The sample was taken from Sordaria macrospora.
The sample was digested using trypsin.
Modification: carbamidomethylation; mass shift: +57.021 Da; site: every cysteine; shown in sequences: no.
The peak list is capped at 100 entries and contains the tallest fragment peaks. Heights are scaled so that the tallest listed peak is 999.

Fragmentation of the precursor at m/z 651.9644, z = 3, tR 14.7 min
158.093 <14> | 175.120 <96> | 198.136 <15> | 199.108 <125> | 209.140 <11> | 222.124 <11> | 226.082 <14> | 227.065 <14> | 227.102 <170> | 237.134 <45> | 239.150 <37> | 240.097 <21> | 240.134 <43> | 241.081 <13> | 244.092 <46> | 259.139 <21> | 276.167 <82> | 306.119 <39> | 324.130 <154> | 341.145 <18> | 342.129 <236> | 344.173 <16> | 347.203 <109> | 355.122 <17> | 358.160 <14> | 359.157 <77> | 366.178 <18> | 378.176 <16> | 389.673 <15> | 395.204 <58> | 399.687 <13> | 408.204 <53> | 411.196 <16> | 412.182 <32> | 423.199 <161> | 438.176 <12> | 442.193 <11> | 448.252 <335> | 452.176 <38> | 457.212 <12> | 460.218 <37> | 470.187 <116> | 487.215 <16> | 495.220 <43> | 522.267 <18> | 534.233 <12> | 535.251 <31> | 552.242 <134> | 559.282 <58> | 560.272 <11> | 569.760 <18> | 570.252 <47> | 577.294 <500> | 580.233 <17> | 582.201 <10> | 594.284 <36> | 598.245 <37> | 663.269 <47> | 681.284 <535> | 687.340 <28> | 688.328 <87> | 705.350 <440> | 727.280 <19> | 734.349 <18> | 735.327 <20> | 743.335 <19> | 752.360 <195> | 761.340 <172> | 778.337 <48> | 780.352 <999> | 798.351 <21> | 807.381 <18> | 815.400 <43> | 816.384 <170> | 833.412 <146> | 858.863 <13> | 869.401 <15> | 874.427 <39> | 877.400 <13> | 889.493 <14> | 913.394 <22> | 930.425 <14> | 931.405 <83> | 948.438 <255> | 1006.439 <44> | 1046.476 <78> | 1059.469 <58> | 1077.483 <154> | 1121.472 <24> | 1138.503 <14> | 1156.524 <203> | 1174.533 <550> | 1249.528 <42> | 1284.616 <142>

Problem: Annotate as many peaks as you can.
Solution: b7 780.352, y10 1174.533, b6 681.284, y5 577.294, y6 705.350, y4 448.252, y8 948.438, internal PED 342.129, y10-18 1156.524, a7 752.360, internal PE 227.102, y7-17 816.384, b4 423.199, y9 1077.483, b3 324.130, y7 833.412, b5 552.242, internal PE-28 199.108, internal PEDQ 470.187, y3 347.203, y1 175.120, y6-17 688.328, y8-17 931.405, y2 276.167, internal QET 359.157, y9-18 1059.469, y5-18 559.282, a4 395.204, y7-18^2 408.204, b6-18 663.269, internal DQ 244.092, internal HV 237.134, b9 1006.439, y7-18 815.400, internal EHVE 495.220, b11 1249.528, b3-18 306.119, internal PEDQQ 598.245, y6-18 687.340, b10 1121.472, y2-17 259.139, internal EHV 366.178, b6^2 341.145, internal QQET 487.215, y6-18^2 344.173, y8-18 930.425, y1-17 158.093, internal VEE 358.160, b8 877.400, b5-18 534.233, internal HV-28 209.140, y5-17 560.272

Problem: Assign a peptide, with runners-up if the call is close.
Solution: GEHVEEVPEDQQETATR (near certain)

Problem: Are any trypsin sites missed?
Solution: No.